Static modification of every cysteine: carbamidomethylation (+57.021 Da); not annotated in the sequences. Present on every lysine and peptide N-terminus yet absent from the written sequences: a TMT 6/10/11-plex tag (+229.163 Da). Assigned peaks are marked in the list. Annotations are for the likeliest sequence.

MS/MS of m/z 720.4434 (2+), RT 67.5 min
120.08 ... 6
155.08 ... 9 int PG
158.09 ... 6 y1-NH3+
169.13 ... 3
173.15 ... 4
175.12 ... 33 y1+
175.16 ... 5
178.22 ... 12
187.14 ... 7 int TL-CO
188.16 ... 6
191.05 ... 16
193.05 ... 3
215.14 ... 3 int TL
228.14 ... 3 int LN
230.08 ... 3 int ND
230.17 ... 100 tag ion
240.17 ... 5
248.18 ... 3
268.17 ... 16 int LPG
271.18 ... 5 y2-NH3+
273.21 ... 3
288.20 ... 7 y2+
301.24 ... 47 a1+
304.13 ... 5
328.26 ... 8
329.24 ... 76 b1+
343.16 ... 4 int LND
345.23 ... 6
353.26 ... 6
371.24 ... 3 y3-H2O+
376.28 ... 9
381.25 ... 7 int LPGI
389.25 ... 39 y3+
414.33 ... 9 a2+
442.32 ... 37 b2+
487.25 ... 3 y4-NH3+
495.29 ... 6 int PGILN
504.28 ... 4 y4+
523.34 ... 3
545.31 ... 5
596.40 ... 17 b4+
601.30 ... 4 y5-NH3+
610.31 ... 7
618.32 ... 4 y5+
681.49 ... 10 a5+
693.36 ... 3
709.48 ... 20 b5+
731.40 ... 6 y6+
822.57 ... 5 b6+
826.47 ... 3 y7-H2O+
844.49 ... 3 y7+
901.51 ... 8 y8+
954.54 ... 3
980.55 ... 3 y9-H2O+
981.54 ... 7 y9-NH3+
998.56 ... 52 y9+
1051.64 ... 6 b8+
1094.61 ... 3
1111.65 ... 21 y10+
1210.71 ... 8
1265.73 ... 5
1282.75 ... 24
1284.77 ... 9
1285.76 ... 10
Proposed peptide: VLPGILNDTLR
Confidence in the match: confident
Modified residues: only the fixed ones
Mass error: +0.8 ppm
Cleavages seen: 10 of 10
Protein match: Kelch-like protein 40 (Klhl40, Q9D783)
Residues: 301-311
Organism: Mus musculus
Observed mass: 1438.872 Da
Residues whose order the peaks leave open: none

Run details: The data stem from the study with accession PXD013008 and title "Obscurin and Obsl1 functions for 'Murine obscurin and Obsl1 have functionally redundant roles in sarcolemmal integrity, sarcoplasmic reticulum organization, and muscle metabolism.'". Biological source: Mus musculus. Sample conditions: run type: fraction series; material: soleus muscle. Digestion was done with trypsin. The peptide ions were fragmented by HCD; the mass spectrometer was LTQ Orbitrap Elite.